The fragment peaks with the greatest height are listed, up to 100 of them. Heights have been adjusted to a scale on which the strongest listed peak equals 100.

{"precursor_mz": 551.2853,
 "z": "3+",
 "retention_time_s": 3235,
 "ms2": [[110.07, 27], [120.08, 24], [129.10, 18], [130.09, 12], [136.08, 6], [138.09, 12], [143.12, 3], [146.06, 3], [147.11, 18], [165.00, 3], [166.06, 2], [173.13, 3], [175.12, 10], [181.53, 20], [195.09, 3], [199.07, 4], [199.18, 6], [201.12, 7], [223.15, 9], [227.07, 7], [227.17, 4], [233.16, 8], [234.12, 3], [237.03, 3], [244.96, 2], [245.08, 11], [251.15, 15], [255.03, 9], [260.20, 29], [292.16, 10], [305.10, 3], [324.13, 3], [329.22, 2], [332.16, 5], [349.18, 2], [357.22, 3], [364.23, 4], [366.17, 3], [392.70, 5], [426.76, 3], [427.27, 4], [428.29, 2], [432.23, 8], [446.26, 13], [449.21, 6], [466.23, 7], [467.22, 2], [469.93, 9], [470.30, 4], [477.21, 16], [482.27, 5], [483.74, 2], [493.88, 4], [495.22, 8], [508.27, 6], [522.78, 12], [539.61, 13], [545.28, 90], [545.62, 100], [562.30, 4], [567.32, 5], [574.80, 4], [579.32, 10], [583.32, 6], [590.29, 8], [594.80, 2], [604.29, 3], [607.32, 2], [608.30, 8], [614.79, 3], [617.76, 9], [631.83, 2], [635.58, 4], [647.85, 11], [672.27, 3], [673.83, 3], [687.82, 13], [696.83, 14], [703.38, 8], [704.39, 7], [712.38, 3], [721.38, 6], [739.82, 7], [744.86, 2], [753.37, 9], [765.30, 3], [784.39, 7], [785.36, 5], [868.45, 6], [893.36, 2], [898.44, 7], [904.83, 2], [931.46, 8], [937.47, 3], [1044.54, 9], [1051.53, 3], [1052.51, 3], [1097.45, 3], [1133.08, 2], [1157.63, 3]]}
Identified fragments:
147.11  y1
260.20  y2
446.26  y4
583.32  y5
292.16  y5^2
349.18  y6^2
784.39  y7
392.70  y7^2
931.46  y8
466.23  y8^2
1044.54  y9
522.78  y9^2
1157.63  y10
579.32  y10^2
647.85  y11^2
432.23  y11^3
704.39  y12^2
469.93  y12^3
508.27  y13^3
245.08  b2
495.22  b4
608.30  b5
721.38  b6
868.45  b7
696.83  b12^2
753.37  b13^2
129.10  y1-H2O
130.09  y1-NH3
227.07  b2-H2O
477.21  b4-H2O
590.29  b5-H2O
703.38  b6-H2O
937.47  b8-H2O
1051.53  b9-H2O
1052.51  b9-NH3
594.80  b10-H2O^2
687.82  b12-H2O^2
744.86  b13-NH3^2
467.22  a4
545.28  prec-H2O^3
195.09  HG internal
199.18  IL-CO internal
223.15  LH-CO internal
227.17  IL internal
251.15  LH internal
324.13  HGE internal
364.23  LHI internal
366.17  DLH internal
110.07  imm H
120.08  imm F
545.62  prec-H2O^3 iso1
Peptide call: EDLHILFSNHGEIK
Conf.: 0.99
Alternatives: nothing close
PTMs: none
Elemental formula: C74H114N20O23
Calculated monoisotopic mass: 1650.8366 Da
Explained intensity: 73%
Backbone bonds with an ion: 12 of 13
Taxon: Homo sapiens
Precursor neutral mass: 1650.834 Da
Residues whose order the peaks leave open: G11-E12

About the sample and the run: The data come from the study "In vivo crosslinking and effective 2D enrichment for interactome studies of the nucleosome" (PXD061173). The analysed material came from Homo sapiens. Experimental condition: strain: K562; material: whole cells; treatment: in vivo crosslinking with DSBSO; dose: 2 mM DSBSO; extract: DBCO bead affinity enrichment of crosslinked peptides, size exclusion fractionation; fraction: SEC fraction 9. Protein digestion was performed with trypsin. These are HCD spectra acquired on Orbitrap Eclipse.